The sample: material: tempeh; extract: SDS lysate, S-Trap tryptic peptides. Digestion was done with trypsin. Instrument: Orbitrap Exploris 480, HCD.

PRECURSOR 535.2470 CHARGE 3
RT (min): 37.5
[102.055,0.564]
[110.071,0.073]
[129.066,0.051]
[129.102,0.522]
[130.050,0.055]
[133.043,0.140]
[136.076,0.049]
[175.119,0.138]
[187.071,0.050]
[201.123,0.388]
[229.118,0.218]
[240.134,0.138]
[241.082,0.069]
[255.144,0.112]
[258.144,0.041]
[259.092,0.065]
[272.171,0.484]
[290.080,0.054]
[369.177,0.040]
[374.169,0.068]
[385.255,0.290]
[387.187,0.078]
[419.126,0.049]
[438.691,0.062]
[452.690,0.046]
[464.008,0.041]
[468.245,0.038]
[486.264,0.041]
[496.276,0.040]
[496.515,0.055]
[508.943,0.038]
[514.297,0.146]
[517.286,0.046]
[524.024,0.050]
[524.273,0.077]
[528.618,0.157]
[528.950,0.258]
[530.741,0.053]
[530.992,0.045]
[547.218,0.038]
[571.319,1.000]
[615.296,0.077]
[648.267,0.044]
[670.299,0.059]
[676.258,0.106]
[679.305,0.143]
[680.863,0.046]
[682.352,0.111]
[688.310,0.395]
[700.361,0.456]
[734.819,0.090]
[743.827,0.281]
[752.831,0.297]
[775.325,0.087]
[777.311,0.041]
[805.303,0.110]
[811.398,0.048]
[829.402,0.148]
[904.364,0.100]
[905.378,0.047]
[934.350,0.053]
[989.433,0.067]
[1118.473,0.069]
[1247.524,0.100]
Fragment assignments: {"175.12": "y1", "272.17": "y2", "385.26": "y3", "514.30": "y4", "571.32": "y5", "700.36": "y6", "829.40": "y7", "989.43": "y8", "1118.47": "y9", "1247.52": "y10", "688.31": "y11^2", "752.83": "y12^2", "229.12": "b2", "615.30": "b5", "775.33": "b6", "904.36": "b7", "452.69": "b7^2", "255.14": "y2-NH3", "682.35": "y6-H2O", "811.40": "y7-H2O", "679.31": "y11-H2O^2", "743.83": "y12-H2O^2", "468.25": "b4-H2O", "201.12": "a2", "187.07": "internal EG", "240.13": "internal EK-H2O", "241.08": "internal EE-H2O", "258.14": "internal EK", "259.09": "internal EE", "290.08": "internal EC[Carbamidomethyl]", "369.18": "internal EKE-H2O", "387.19": "internal EKE", "547.22": "internal KEEC[Carbamidomethyl]", "102.06": "imm. E", "133.04": "imm. C(cam)"}
Ranking:
  VEKEEC[Carbamidomethyl]EEGEIPR 99%
Mods: carbamidomethylation on C6 | Chemical formula: C65H106N18O27S | Precursor error: -0.2 ppm | Share of listed intensity explained: 73% | Cleavages seen: 12 of 12 | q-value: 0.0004 | Stretches of unproven order: none